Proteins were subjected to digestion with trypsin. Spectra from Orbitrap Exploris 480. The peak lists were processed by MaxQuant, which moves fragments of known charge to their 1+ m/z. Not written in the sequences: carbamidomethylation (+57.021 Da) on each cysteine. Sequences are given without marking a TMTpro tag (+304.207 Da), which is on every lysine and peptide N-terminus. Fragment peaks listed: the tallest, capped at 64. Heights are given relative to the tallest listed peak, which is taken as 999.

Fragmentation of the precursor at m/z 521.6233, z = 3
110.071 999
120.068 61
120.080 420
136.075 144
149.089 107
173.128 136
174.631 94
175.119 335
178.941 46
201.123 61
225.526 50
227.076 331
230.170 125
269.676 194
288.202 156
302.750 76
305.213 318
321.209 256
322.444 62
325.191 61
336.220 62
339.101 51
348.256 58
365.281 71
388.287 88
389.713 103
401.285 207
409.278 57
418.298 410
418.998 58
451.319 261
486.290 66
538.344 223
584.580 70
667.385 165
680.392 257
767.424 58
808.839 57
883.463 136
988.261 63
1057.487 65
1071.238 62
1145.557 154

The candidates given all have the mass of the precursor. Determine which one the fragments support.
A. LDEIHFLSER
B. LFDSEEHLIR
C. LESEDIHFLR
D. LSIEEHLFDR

Choice B, LFDSEEHLIR. b and y ions matched: 3 for A, 11 for B, 4 for C and 3 for D.

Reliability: 0.99
Peak assignments: 175.119 (y1+), 288.202 (y2+), 401.285 (y3+), 538.344 (y4+), 269.676 (y4++), 667.385 (y5+), 883.463 (y7+), 1145.557 (y9+), 418.298 (b1+), 680.392 (b3+), 767.424 (b4+), 325.191 (y5-H2O++), 389.713 (y6-H2O++), 110.071 (immonium H), 120.080 (immonium F), 305.213 (whole tag)